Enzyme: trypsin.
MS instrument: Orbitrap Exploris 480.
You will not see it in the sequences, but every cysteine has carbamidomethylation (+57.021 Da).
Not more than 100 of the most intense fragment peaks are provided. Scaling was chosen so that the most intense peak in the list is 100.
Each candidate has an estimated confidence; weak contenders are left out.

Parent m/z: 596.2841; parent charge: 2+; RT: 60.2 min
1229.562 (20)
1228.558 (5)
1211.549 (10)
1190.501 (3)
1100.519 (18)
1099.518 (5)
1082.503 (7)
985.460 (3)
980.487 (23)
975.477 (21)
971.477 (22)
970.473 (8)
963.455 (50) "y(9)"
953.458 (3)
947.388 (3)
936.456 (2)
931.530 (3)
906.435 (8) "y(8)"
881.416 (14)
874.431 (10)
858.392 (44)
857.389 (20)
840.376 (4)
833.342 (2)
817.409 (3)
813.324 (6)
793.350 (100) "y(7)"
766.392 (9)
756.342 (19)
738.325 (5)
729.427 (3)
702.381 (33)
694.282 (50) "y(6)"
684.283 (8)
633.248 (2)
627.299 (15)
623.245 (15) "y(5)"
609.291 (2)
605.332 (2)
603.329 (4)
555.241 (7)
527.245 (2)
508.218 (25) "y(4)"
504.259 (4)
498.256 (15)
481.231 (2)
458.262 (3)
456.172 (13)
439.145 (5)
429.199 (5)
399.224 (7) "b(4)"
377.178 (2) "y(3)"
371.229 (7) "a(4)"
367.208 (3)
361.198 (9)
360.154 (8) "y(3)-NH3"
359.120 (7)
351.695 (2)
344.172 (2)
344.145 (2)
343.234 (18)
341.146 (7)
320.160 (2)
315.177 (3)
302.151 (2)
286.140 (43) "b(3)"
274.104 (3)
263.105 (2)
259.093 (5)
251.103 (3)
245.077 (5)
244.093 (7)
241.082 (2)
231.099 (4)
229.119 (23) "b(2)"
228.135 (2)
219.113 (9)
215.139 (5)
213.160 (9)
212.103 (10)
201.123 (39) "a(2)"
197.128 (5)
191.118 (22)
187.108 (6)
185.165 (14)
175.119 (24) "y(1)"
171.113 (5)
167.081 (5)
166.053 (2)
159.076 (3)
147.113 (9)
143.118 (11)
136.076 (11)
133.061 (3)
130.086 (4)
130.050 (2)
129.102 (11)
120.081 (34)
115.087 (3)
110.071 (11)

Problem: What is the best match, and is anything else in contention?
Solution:
#1 DLGIVADMSDR, 90%

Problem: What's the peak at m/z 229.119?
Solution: m/z 229.119 is b(2): the first 2 residues (DL), charge 1+.

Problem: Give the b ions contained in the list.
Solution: b2, b3 and b4.